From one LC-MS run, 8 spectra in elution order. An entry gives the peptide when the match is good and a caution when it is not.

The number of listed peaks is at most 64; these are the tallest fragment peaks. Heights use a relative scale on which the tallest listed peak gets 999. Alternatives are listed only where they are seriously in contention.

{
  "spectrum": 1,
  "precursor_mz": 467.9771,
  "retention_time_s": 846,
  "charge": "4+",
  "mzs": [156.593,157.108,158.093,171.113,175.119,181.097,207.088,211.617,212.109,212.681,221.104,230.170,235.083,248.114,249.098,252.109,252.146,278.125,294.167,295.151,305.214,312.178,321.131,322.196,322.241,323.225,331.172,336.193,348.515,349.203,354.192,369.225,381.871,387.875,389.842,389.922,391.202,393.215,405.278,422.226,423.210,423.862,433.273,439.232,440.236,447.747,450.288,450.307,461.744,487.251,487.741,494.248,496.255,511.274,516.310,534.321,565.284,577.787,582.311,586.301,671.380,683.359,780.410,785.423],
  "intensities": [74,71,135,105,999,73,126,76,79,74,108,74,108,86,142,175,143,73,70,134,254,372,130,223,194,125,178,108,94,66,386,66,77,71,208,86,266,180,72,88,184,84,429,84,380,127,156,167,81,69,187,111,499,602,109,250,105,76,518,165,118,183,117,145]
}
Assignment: [TMTpro]-QTHNHS[Phospho]PTAAQHR
Conf.: 0.99
Fragment matches:
- y2++, 156.593
- y1-H2O, 157.108
- y1-NH3, 158.093
- y1, 175.119
- y3-NH3++, 212.109
- HN internal, 252.109
- y2-H2O, 294.167
- y2-NH3, 295.151
- tag ion, 305.214
- y2, 312.178
- b3++, 336.193
- b4++, 393.215
- a1, 405.278
- y3-H2O, 422.226
- y3-NH3, 423.210
- b1, 433.273
- y3, 440.236
- b5++, 461.744
- y4-NH3, 494.248
- b6-H3PO4++, 496.255
- y4, 511.274
- b2-H2O, 516.310
- b2, 534.321
- y5-NH3, 565.284
- y5, 582.311
- b3, 671.380
- y6, 683.359
- y7, 780.410
- b4, 785.423

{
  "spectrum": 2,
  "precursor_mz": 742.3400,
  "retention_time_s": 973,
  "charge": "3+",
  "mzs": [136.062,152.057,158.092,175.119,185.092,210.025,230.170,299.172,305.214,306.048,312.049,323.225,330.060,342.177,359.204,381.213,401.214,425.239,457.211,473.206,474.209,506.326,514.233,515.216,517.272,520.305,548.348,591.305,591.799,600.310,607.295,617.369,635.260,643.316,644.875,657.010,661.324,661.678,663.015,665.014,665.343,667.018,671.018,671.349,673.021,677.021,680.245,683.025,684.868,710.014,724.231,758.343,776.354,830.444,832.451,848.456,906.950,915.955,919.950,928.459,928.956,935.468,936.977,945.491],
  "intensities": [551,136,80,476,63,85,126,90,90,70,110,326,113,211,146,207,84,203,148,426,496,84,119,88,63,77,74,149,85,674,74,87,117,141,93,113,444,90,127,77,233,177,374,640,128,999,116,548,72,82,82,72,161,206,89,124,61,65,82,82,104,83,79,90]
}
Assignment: [TMTpro]-SRSGS[Phospho]S[Phospho]PGLRDGSGTPSR
Conf.: 0.45
Next best: [TMTpro]-SRS[Phospho]GSS[Phospho]PGLRDGSGTPSR (prob. 0.30); [TMTpro]-S[Phospho]RSGSS[Phospho]PGLRDGSGTPSR (prob. 0.10)
Fragment matches under the best match:
- y1-NH3, 158.092
- y1, 175.119
- tag ion, 305.214
- y3-NH3, 342.177
- y3, 359.204
- b5-H3PO4++, 381.213
- y5, 517.272
- b2, 548.348
- y12-H2O++, 591.305
- y12-NH3++, 591.799
- y12++, 600.310
- b3-H2O, 617.369
- y7-H2O, 643.316
- y7, 661.324
- y8-H2O, 758.343
- y8, 776.354

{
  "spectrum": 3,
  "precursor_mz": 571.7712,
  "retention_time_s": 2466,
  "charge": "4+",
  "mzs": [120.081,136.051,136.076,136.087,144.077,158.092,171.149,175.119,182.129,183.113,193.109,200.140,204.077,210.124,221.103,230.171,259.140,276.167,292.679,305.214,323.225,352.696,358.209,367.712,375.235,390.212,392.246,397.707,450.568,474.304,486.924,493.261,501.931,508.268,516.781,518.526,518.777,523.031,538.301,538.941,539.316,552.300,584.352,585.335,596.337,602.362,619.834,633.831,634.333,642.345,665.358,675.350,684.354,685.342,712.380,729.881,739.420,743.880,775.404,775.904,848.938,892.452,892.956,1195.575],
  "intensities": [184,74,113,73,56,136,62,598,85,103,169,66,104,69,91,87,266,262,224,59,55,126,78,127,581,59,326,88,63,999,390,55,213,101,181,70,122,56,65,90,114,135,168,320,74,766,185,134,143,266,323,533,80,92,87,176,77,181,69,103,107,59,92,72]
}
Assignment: [TMTpro]-SFGS[Phospho]PNRAYT[Phospho]HQVVTR
Conf.: 0.98
Fragment matches:
- Imm-F, 120.081
- Imm-Y, 136.076
- y1-NH3, 158.092
- y1, 175.119
- y2-NH3, 259.140
- y2, 276.167
- y5-H2O++, 292.679
- tag ion, 305.214
- y3-NH3, 358.209
- y3, 375.235
- b1, 392.246
- y4, 474.304
- y8-H3PO4++, 493.261
- b7-H3PO4++, 516.781
- b2, 539.316
- b8-H3PO4++, 552.300
- y5-H2O, 584.352
- y5-NH3, 585.335
- b3, 596.337
- y5, 602.362
- b9-H3PO4++, 633.831
- b9-H3PO4++ 13C, 634.333
- b4-H3PO4, 665.358
- y12-H3PO4++, 712.380
- y6, 739.420

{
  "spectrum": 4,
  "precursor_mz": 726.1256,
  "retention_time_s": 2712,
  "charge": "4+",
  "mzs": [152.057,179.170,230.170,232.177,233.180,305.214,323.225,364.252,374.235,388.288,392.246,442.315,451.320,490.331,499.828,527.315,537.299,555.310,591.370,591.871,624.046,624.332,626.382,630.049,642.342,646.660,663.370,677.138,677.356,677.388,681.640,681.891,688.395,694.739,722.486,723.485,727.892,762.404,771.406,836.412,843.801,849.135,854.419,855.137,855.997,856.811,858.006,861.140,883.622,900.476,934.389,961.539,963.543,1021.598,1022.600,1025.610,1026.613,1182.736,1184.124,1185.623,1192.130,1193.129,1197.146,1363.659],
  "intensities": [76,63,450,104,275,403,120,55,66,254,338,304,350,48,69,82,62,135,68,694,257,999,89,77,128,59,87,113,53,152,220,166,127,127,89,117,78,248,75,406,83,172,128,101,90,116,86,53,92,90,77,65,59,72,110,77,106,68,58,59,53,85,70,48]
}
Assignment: [TMTpro]-SYS[Phospho]PDGK[TMTpro]ES[Phospho]PSDK[TMTpro]K[TMTpro]
Conf.: 0.99
Fragment matches:
- tag ion, 305.214
- a1, 364.252
- b1, 392.246
- y2++, 442.315
- y1, 451.320
- GK[TMTpro] internal, 490.331
- y3++, 499.828
- a2, 527.315
- b2-H2O, 537.299
- b2, 555.310
- y5++, 591.871
- b3-H3PO4, 624.332
- y6-H3PO4++, 626.382
- b7-H3PO4++, 663.370
- b8-H3PO4++, 727.892
- b5-H3PO4, 836.412
- y2, 883.622
- b5, 934.389
- y5, 1182.736

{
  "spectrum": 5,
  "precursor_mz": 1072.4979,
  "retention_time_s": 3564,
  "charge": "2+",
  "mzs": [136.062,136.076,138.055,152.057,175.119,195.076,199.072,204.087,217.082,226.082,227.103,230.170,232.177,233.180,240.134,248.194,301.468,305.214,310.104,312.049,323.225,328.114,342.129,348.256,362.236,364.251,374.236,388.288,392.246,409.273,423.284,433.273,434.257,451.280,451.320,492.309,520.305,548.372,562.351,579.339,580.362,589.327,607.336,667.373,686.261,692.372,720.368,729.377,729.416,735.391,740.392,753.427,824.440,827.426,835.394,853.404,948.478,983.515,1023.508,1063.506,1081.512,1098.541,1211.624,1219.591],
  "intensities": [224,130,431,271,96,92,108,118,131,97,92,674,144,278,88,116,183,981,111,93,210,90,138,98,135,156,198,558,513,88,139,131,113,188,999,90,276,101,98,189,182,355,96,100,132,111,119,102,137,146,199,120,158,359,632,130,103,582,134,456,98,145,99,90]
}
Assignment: [TMTpro]-SQS[Phospho]MDIDGVSC[Carbamidomethyl]EK[TMTpro]
Conf.: 0.99
Fragment matches:
- tag ion, 305.214
- a1, 364.251
- b1, 392.246
- y1, 451.320
- a2, 492.309
- b2, 520.305
- y2-H2O, 562.351
- y2, 580.362
- b3-H3PO4, 589.327
- b4-H3PO4, 720.368
- y3, 740.392
- y4, 827.426
- b5-H3PO4, 835.394
- b6-H3PO4, 948.478
- y6, 983.515
- precursor-H3PO4++, 1023.508
- y7-NH3, 1081.512
- y7, 1098.541
- y8, 1211.624
- b9-H3PO4, 1219.591

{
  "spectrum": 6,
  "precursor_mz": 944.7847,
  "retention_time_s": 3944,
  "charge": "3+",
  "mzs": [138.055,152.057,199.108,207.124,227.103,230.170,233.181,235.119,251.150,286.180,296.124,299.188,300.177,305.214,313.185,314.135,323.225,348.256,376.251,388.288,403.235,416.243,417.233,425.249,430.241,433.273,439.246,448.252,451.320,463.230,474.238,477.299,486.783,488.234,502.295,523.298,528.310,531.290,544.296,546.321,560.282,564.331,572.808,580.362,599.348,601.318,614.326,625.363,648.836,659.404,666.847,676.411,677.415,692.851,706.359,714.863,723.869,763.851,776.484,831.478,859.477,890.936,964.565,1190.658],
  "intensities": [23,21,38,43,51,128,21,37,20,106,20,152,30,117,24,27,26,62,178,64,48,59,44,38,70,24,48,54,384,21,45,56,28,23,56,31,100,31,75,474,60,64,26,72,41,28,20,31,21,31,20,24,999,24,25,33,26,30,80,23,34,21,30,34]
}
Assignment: [TMTpro]-ATS[Phospho]PPHLDGTS[Phospho]NPESTVPEK[TMTpro]
Conf.: 0.50
Next best: [TMTpro]-ATS[Phospho]PPHLDGT[Phospho]SNPESTVPEK[TMTpro] (prob. 0.30); [TMTpro]-ATSPPHLDGT[Phospho]S[Phospho]NPESTVPEK[TMTpro] (prob. 0.15)
Fragment matches under the best match:
- PE-CO internal, 199.108
- PH-CO internal, 207.124
- PE internal, 227.103
- PH internal, 235.119
- HL internal, 251.150
- PES-H2O internal, 296.124
- tag ion, 305.214
- PES internal, 314.135
- a1, 348.256
- b1, 376.251
- b6-H3PO4++, 439.246
- y1, 451.320
- PHLD internal, 463.230
- b2, 477.299
- b6++, 488.234
- b3-H3PO4, 546.321
- PPHLD internal, 560.282
- y2, 580.362
- y3-H2O, 659.404
- y3, 677.415
- y4, 776.484
- y6, 964.565
- y8, 1190.658

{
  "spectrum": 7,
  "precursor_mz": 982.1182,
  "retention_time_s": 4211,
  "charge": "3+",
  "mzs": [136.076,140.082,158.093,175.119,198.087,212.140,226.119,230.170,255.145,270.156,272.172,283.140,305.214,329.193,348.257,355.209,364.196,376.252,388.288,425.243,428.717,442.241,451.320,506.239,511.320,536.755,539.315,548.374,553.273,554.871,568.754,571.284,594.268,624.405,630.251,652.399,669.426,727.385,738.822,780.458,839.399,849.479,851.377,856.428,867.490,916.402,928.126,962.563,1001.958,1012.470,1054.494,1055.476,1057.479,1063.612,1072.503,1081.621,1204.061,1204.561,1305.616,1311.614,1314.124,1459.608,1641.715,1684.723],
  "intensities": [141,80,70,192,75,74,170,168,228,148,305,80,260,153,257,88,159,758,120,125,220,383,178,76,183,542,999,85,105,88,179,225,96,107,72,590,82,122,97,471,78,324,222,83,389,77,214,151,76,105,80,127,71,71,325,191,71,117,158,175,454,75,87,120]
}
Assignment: [TMTpro]-AYLQSITPQGYS[Phospho]DSEERESM[Oxidation]PR
Conf.: 0.65
Next best: [TMTpro]-AYLQSITPQGY[Phospho]SDSEERESM[Oxidation]PR (prob. 0.15); [TMTpro]-AYLQSIT[Phospho]PQGYSDSEERESM[Oxidation]PR (prob. 0.05)
Fragment matches under the best match:
- Imm-Y, 136.076
- y1-NH3, 158.093
- y1, 175.119
- PQ internal, 226.119
- y2-NH3, 255.145
- y2, 272.172
- PQG internal, 283.140
- tag ion, 305.214
- a1, 348.257
- y3-CH4SO, 355.209
- b1, 376.252
- y4-CH4SO, 442.241
- y4, 506.239
- a2, 511.320
- y9-CH4SO++, 536.755
- b2, 539.315
- y9++, 568.754
- y5-CH4SO, 571.284
- a3, 624.405
- b3, 652.399
- y6-CH4SO, 727.385
- b4, 780.458
- b5-H2O, 849.479
- y7-CH4SO, 856.428
- b5, 867.490
- b6-H2O, 962.563
- b7-H2O, 1063.612
- y9-CH4SO, 1072.503
- b7, 1081.621

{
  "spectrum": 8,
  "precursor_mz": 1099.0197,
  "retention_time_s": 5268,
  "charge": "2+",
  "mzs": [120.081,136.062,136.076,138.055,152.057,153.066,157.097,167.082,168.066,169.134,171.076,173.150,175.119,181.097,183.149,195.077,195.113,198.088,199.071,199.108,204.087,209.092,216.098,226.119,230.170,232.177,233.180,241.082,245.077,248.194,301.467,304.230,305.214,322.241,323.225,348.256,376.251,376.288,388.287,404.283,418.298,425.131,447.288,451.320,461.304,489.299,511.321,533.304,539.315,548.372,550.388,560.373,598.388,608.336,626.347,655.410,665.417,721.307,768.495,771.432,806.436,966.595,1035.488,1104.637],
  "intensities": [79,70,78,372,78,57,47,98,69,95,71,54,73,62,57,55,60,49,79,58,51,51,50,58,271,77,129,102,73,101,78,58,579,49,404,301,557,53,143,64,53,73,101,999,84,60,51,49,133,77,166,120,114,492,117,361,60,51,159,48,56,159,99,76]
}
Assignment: [TMTpro]-AYS[Phospho]PTC[Carbamidomethyl]S[Phospho]PTLGFK[TMTpro]
Conf.: 0.60
Next best: [TMTpro]-AYSPT[Phospho]C[Carbamidomethyl]S[Phospho]PTLGFK[TMTpro] (prob. 0.35)
Fragment matches under the best match:
- Imm-F, 120.081
- Imm-Y, 136.076
- PT-H2O internal, 181.097
- PT internal, 199.108
- tag ion, 305.214
- a1, 348.256
- b1, 376.251
- y1, 451.320
- a2, 511.321
- b2, 539.315
- y2, 598.388
- b3-H3PO4, 608.336
- y3, 655.410
- y4, 768.495
- b5-H3PO4, 806.436
- y6, 966.595

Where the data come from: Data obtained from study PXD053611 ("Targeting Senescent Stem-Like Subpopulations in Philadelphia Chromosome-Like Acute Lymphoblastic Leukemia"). The analysed material came from Mus musculus. Sample conditions: run type: fraction series; material: leukemia cells from xenograft; health: CRLF2-rearranged Ph-like B-cell acute lymphoblastic leukemia; treatment: ruxolitinib in vivo; extract: TiO2 phosphopeptide enrichment; mixed channels: ruxolitinib 0, 3, 7, 28, 56 days in two xenograft models; fraction: 14. The protease here was trypsin. The instrument was Q Exactive HF, and the fragmentation method was HCD.